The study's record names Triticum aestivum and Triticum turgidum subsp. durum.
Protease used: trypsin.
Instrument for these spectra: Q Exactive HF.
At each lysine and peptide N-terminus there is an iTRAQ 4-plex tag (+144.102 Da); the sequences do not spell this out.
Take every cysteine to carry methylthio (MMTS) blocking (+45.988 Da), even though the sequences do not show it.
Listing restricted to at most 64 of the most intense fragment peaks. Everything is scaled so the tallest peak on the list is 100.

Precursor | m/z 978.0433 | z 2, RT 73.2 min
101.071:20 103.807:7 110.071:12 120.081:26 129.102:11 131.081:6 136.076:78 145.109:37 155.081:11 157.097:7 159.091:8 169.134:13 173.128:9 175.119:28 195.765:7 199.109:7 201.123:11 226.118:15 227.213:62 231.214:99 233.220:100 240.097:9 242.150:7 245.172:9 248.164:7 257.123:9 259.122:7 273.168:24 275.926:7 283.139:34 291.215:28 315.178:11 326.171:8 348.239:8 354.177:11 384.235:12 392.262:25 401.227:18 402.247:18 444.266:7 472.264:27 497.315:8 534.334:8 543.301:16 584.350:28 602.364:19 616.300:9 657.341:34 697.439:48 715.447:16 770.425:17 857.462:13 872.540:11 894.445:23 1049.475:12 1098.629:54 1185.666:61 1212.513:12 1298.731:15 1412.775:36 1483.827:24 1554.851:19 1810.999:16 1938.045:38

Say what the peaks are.
imm. Q at 101.07, whole tag at 145.11, y1 at 175.12, a1 at 245.17, internal AAN at 257.12, b1 at 273.17, internal PEV at 326.17, b2 at 401.23, a3 at 444.27, b3 at 472.26, b4 at 543.30, b5 at 657.34, b6 at 770.43, b7 at 857.46, y7 at 872.54, y9 at 1098.63, y10 at 1185.67, y11 at 1298.73, y12 at 1412.78, y13 at 1483.83, y14 at 1554.85

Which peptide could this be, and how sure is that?
QQAANISPEVIQMLLR
Certainty: confident, 99%

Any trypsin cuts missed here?
Count: 0.

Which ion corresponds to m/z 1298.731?
mz=1298.731; ion=y11; description=the last 11 residues (ISPEVIQMLLR), charge 1+

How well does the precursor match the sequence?
We calculate m/z 978.0469, so the error is -3.6 ppm.

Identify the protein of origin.
V-type proton ATPase subunit G (TRITD_2Av1G252400, A0A9R1PX52, Triticum turgidum), residues 88 to 103 (other genes whose proteins hold it: 1).